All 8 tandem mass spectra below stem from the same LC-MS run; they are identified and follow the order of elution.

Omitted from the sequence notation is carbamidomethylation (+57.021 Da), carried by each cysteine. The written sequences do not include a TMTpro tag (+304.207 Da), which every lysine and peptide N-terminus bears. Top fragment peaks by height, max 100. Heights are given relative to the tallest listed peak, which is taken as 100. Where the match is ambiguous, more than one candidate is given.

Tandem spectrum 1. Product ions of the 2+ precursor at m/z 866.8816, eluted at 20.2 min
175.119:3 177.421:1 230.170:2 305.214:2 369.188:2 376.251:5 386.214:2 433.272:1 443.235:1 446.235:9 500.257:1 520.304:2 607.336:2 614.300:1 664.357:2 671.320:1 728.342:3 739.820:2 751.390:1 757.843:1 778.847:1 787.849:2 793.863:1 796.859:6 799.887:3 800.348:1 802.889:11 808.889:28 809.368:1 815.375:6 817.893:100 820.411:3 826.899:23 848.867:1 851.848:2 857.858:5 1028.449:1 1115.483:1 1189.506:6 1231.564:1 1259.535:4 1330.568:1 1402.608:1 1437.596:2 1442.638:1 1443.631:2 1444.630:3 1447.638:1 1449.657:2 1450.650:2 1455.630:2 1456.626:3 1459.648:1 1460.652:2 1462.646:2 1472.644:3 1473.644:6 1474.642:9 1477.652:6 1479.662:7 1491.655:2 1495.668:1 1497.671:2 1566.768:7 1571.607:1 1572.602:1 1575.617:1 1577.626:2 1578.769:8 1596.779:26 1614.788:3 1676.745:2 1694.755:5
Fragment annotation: 175.119 -> y1; 386.214 -> y4; 443.235 -> y5; 500.257 -> y6; 614.300 -> y8; 671.320 -> y9; 728.342 -> y10; 815.375 -> y11; 376.251 -> b1; 433.272 -> b2; 520.304 -> b3; 607.336 -> b4; 664.357 -> b5; 751.390 -> b6; 369.188 -> y4-NH3; 1028.449 -> y14-H3PO4; 1115.483 -> y15-H3PO4; 1259.535 -> y17-H3PO4; 820.411 -> b7-H3PO4; 817.893 -> precursor-H3PO4++; 305.214 -> intact tag
Top candidate: AGSSGSS[+79.9663]SGGGGGGPGGR, 95%
Formula: C57[13C]7H107N22[15N]2O30P | Matched intensity: 39%

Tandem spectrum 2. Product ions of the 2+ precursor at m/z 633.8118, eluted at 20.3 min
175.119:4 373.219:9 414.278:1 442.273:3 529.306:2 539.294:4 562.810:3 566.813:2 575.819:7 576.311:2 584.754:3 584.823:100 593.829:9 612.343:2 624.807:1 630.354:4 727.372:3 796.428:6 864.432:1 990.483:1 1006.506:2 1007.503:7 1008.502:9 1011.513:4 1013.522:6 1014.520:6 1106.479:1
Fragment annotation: 175.119 -> y1; 373.219 -> y3; 442.273 -> b1; 529.306 -> b2; 630.354 -> b3; 539.294 -> y5-H3PO4; 727.372 -> y7-H3PO4; 612.343 -> b3-H2O; 796.428 -> b5-H3PO4; 414.278 -> a1; 584.823 -> precursor-H3PO4++; 624.807 -> precursor-H2O++
Top candidate: HSTPS[+79.9663]PTR, 99%
Formula: C44[13C]7H85N14[15N]2O19P | Matched intensity: 69%

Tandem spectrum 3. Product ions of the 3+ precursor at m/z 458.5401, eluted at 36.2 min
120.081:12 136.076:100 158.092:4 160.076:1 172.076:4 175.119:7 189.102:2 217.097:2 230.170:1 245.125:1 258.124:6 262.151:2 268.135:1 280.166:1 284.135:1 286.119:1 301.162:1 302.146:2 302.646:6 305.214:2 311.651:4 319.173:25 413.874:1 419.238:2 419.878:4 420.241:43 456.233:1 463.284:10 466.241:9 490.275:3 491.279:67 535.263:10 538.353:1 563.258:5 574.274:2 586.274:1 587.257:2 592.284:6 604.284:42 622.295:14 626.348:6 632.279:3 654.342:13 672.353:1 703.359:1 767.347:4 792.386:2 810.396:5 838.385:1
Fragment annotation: 175.119 -> y1; 262.151 -> y2; 319.173 -> y3; 466.241 -> y4; 420.241 -> b1; 491.279 -> b2; 654.342 -> b3; 158.092 -> y1-NH3; 245.125 -> y2-NH3; 301.162 -> y3-H2O; 302.146 -> y3-NH3; 535.263 -> y5-H3PO4; 268.135 -> y5-H3PO4++; 622.295 -> y6-H3PO4; 311.651 -> y6-H3PO4++; 810.396 -> b5-H3PO4; 463.284 -> a2; 626.348 -> a3; 120.081 -> imm(F); 136.076 -> imm(Y); 305.214 -> intact tag
Top candidate: DAYSS[+79.9663]FGSR, 95%
Formula: C50[13C]7H86N13[15N]2O22P | Matched intensity: 76%

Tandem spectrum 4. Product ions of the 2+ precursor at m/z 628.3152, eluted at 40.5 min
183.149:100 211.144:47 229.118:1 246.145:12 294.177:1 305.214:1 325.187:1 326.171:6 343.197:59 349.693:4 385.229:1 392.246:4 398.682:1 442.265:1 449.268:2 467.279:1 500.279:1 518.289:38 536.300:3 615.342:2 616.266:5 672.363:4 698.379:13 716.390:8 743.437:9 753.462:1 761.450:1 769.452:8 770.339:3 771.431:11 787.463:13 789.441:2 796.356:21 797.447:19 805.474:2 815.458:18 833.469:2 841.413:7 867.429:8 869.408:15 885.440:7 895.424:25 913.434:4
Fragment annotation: 246.145 -> y2; 343.197 -> y3; 442.265 -> y4; 392.246 -> b1; 449.268 -> b2; 616.266 -> b3; 913.434 -> b6; 229.118 -> y2-NH3; 325.187 -> y3-H2O; 326.171 -> y3-NH3; 518.289 -> b3-H3PO4; 615.342 -> b4-H3PO4; 716.390 -> b5-H3PO4; 796.356 -> b5-H2O; 815.458 -> b6-H3PO4; 895.424 -> b6-H2O; 885.440 -> a6; 183.149 -> int PI-CO; 211.144 -> int PI; 305.214 -> intact tag
Top candidate: SGS[+79.9663]PTVPIN, 99%
Formula: C45[13C]7H88N11[15N]2O20P | Matched intensity: 73%

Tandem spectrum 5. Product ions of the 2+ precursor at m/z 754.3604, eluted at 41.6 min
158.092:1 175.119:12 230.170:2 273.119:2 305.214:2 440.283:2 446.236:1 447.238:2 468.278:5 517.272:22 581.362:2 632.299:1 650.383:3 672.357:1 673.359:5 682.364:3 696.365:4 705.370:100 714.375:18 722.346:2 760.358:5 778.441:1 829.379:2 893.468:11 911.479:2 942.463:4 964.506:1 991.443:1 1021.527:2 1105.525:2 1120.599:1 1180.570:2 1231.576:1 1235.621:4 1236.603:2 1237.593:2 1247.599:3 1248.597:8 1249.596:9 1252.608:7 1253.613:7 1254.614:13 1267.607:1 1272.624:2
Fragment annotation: 175.119 -> y1; 446.236 -> y4; 517.272 -> y5; 632.299 -> y6; 760.358 -> y8; 468.278 -> b1; 581.362 -> b2; 991.443 -> b6; 158.092 -> y1-NH3; 273.119 -> y2-NH3; 829.379 -> y9-H3PO4; 942.463 -> y10-H3PO4; 650.383 -> b3-H3PO4; 778.441 -> b5-H3PO4; 893.468 -> b6-H3PO4; 964.506 -> b7-H3PO4; 1021.527 -> b8-H3PO4; 1120.599 -> b9-H3PO4; 1235.621 -> b10-H3PO4; 440.283 -> a1; 705.370 -> precursor-H3PO4++; 305.214 -> intact tag
Top candidate: YLS[+79.9663]GADAGVDR, 99%
Formula: C55[13C]7H100N15[15N]2O24P | Matched intensity: 66%

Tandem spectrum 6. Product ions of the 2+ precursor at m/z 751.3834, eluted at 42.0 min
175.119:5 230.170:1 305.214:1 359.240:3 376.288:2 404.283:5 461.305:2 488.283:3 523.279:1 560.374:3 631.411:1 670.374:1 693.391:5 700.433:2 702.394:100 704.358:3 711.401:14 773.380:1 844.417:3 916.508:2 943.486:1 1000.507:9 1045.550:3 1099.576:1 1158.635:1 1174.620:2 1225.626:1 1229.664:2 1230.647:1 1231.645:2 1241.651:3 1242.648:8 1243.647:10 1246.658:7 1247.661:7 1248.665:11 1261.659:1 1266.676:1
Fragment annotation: 175.119 -> y1; 359.240 -> y3; 488.283 -> y4; 704.358 -> y6; 404.283 -> b1; 461.305 -> b2; 560.374 -> b3; 631.411 -> b4; 773.380 -> y7-H3PO4; 844.417 -> y8-H3PO4; 943.486 -> y9-H3PO4; 1000.507 -> y10-H3PO4; 700.433 -> b5-H3PO4; 916.508 -> b7-H3PO4; 1045.550 -> b8-H3PO4; 1158.635 -> b9-H3PO4; 1229.664 -> b10-H3PO4; 376.288 -> a1; 702.394 -> precursor-H3PO4++; 305.214 -> intact tag
Top candidate: VGVAS[+79.9663]SEELAR, 98%
Formula: C54[13C]7H106N15[15N]2O24P | Matched intensity: 66%

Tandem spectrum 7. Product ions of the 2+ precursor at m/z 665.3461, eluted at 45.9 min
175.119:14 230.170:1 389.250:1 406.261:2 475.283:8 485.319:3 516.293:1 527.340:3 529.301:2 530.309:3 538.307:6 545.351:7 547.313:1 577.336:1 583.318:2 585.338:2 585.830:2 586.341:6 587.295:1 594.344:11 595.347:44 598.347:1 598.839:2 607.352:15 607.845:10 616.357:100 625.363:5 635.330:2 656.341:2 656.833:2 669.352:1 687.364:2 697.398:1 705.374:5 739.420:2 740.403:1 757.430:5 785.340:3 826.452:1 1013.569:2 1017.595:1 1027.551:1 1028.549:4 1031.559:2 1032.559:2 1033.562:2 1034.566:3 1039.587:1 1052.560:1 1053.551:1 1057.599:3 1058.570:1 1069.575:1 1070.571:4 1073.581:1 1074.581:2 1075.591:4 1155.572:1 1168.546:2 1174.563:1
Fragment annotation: 175.119 -> y1; 545.351 -> y4; 757.430 -> y6; 406.261 -> b1; 785.340 -> b4; 1155.572 -> b7; 527.340 -> y4-H2O; 739.420 -> y6-H2O; 740.403 -> y6-NH3; 826.452 -> y7-H3PO4; 475.283 -> b2-H3PO4; 687.364 -> b4-H3PO4; 1057.599 -> b7-H3PO4; 529.301 -> b7-H3PO4++; 616.357 -> precursor-H3PO4++; 656.341 -> precursor-H2O++; 656.833 -> precursor-NH3++; 583.318 -> int PDTLR
Top candidate: TS[+79.9663]PDTLRR, 99%
Formula: C46[13C]7H94N15[15N]2O20P | Matched intensity: 50%

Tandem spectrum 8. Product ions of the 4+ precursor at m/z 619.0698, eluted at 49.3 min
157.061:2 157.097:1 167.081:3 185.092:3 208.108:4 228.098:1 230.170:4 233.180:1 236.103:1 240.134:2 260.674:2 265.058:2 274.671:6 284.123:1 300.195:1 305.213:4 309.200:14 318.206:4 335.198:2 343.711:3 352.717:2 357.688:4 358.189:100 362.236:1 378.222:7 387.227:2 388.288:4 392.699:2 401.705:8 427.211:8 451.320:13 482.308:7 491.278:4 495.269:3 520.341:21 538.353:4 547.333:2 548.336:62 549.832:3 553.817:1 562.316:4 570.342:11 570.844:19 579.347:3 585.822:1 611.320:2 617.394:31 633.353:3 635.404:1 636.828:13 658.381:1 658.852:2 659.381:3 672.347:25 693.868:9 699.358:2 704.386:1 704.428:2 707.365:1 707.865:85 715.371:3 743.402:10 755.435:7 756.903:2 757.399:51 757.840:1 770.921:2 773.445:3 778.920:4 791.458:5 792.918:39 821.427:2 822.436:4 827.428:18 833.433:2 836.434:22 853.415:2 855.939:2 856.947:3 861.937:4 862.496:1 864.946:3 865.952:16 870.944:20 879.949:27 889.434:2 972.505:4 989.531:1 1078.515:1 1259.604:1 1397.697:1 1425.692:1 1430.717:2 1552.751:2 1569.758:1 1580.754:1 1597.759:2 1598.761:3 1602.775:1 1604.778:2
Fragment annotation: 451.320 -> y1; 715.371 -> y3; 358.189 -> y3++; 401.705 -> y4++; 889.434 -> y5; 362.236 -> b1; 491.278 -> b2; 562.316 -> b3; 633.353 -> b4; 704.386 -> b5; 833.433 -> b6; 989.531 -> b7; 495.269 -> b7++; 636.828 -> b10++; 672.347 -> b11++; 707.865 -> b12++; 757.399 -> b13++; 792.918 -> b14++; 836.434 -> b15++; 879.949 -> b16++; 520.341 -> y2-H3PO4; 260.674 -> y2-H3PO4++; 617.394 -> y3-H3PO4; 309.200 -> y3-H3PO4++; 704.428 -> y4-H3PO4; 352.717 -> y4-H3PO4++; 392.699 -> y4-H2O++; 791.458 -> y5-H3PO4; 862.496 -> y6-H3PO4; 972.505 -> b7-NH3; 1397.697 -> b12-NH3; 699.358 -> b12-NH3++; 827.428 -> b15-H2O++; 870.944 -> b16-H2O++; 157.097 -> int SP-CO; 167.081 -> int SP-H2O; 185.092 -> int SP; 265.058 -> int PS[+79.9663]; 284.123 -> int PGE; 305.213 -> intact tag
Top candidate: GEAAAERPGEAAVASSPS[+79.9663]K, 95%; else GEAAAERPGEAAVASS[+79.9663]PSK, 5%
Formula: C89[13C]14H172N25[15N]4O38P | Matched intensity: 67%

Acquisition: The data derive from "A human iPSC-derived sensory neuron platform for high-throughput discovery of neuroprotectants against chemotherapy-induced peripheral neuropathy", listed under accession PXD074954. The sample was sourced from Homo sapiens. The study builds a human iPSC-derived sensory neuron model of paclitaxel-induced axon degeneration and screens kinase inhibitors for neuroprotection, identifying STE20 kinases (MAP4K4, MINK1, TNIK) as targets. This dataset holds the 24 high-pH reversed-phase fractions of one TMTpro 18plex phosphoproteome multiplex, in which the compared conditions are mixed within each run. Cleavage enzyme: trypsin. Fragment spectra were generated by HCD and measured on Orbitrap Ascend.